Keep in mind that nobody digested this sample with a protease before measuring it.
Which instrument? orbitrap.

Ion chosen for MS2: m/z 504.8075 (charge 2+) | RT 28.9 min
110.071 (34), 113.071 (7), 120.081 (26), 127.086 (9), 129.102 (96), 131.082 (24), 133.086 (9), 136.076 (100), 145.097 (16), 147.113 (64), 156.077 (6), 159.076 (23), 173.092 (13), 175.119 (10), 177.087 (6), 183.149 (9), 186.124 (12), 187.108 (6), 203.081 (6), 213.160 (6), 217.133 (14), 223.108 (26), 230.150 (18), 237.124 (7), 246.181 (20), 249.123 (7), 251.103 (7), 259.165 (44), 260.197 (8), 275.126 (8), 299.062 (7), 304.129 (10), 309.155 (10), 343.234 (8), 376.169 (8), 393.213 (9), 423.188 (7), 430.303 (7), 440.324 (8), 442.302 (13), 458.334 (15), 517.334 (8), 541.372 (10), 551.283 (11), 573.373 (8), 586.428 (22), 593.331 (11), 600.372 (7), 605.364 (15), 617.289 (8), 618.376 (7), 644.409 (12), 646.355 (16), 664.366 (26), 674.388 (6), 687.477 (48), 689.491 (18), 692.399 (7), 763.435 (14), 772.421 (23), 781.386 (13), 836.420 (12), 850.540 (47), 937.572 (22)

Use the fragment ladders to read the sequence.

With a charge of 2+, the precursor at m/z 504.8075 amounts to 1007.600 Da as a neutral molecule.

y ladder (C-terminus first), start = water + proton (19.018):
y1 147.113: +128.095 = K
y2 246.181: +99.068 = V
y4 458.334: +212.153 = a gap that may be L/I + V (this step gives no order)
y5 586.428: +128.094 = K
y6 687.477: +101.049 = T
y7 850.540: +163.063 = Y
y8 937.572: +87.032 = S
Beyond the last y ion, up to the whole peptide (MH+): 71.04 = A

Reading the b ions from the N-terminus, with a proton (1.007) as the start:
b2 159.076: +158.069 = a gap that may be A + S, or G + T (this step gives no order)
b4 423.188: +264.112 = a gap that may be T + Y (this step gives no order)
b5 551.283: +128.095 = K
b6 664.366: +113.083 = L/I
b7 763.435: +99.069 = V
From the end of the b ladder to the whole peptide (MH+, less water): 227.16 = a gap that may be K + V (this step gives no order)

The sequence assigned to this spectrum is ASYTKIVVK, and its computed mass is 1007.602 Da. These steps cannot tell L from I.

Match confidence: 99%
Fragment assignments:
y1 147.113
y2 246.181
y4 458.334
y5 586.428
y6 687.477
y7 850.540
y8 937.572
b2 159.076
b4 423.188
b5 551.283
b6 664.366
b7 763.435
y1-H2O 129.102
y4-H2O 440.324
b3-H2O 304.129
b6-H2O 646.355
a2 131.082
IV internal 213.160
SY-CO internal 223.108
TK internal 230.150
SY internal 251.103
TKI internal 343.234
YTK internal 393.213
TKIV internal 442.302
imm(Y) 136.076